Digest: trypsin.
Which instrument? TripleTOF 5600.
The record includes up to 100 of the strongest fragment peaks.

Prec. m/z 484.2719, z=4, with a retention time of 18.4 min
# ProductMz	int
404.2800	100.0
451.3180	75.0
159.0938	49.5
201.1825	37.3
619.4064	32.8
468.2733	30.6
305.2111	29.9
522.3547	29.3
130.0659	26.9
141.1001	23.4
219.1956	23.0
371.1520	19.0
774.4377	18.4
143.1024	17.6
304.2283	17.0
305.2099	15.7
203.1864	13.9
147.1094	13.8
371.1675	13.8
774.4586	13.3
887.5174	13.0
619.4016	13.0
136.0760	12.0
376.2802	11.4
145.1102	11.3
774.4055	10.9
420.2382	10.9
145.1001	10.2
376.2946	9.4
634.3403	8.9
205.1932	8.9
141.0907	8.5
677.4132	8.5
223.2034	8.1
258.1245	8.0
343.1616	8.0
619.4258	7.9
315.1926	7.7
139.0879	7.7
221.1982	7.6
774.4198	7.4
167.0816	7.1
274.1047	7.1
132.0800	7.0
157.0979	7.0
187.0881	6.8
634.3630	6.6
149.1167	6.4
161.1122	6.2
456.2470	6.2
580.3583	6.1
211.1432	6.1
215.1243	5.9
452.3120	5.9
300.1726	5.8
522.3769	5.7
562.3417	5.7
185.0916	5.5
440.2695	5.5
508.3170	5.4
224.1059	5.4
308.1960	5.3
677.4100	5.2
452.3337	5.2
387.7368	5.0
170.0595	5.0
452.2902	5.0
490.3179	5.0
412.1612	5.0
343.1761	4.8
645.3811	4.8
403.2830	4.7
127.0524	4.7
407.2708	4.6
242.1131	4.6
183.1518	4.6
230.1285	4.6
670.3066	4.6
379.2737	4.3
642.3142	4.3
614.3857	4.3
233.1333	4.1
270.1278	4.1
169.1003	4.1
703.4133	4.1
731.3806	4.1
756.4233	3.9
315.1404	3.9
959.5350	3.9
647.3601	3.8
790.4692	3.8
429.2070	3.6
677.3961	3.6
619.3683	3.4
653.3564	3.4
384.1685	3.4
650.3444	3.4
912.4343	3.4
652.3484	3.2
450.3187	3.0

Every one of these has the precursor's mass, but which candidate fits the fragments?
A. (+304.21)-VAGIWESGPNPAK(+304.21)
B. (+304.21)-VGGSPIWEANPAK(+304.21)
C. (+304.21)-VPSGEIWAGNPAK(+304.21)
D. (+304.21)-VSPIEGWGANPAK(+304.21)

The answer is (+304.21)-VPSGEIWAGNPAK(+304.21), option C. Match counts for b and y ions: 5 for A, 4 for B, 8 for C and 5 for D.

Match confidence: almost certain
Matched peaks: 159.0938 -> imm. W; 242.1131 -> int. PSG; 274.1047 -> int. SGE; 305.2111 -> intact tag; 376.2802 -> a1; 404.2800 -> b1; 451.3180 -> y1; 522.3547 -> y2; 619.4064 -> y3; 645.3811 -> b4; 756.4233 -> b5-H2O; 774.4377 -> b5; 790.4692 -> y5; 887.5174 -> b6